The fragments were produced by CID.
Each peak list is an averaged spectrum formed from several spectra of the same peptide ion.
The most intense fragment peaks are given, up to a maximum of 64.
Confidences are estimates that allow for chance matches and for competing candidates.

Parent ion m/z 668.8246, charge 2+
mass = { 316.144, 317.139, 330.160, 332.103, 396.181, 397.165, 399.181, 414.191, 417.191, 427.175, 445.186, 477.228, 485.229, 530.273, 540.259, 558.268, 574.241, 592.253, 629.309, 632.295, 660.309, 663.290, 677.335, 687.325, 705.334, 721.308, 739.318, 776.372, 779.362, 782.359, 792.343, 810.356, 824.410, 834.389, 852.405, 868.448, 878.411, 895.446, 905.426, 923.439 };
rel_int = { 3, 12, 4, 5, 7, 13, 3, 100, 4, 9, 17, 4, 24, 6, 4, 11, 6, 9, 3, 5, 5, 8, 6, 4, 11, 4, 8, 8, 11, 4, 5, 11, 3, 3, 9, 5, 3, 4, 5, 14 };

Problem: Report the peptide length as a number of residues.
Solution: 12 residues long.

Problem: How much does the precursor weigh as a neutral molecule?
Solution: With 1.00728 as the proton mass, (m/z − 1.00728) × 2 = 1335.635 Da.

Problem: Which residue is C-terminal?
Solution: N, that is, asparagine.

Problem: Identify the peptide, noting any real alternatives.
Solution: LDSEIFFAPPSN [0.99]

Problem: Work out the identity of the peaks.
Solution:
m/z 316.144: b3
m/z 317.139: y3
m/z 330.160: int. SEI
m/z 332.103: int. DSE
m/z 396.181: y4-H2O
m/z 397.165: y4-NH3
m/z 414.191: y4
m/z 417.191: a4
m/z 427.175: b4-H2O
m/z 445.186: b4
m/z 477.228: int. SEIF
m/z 485.229: y5
m/z 530.273: a5
m/z 540.259: b5-H2O
m/z 558.268: b5
m/z 632.295: y6
m/z 660.309: parent-NH3^2+
m/z 677.335: a6
m/z 687.325: b6-H2O
m/z 705.334: b6
m/z 779.362: y7
m/z 824.410: a7
m/z 834.389: b7-H2O
m/z 852.405: b7
m/z 895.446: a8
m/z 905.426: b8-H2O
m/z 923.439: b8

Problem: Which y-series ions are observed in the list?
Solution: y3, y4, y5, y6 and y7.

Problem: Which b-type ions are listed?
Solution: b3, b4, b5, b6, b7 and b8.

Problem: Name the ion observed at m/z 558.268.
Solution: The peak at m/z 558.268 belongs to b5, i.e. the first 5 residues (LDSEI), charge 1+.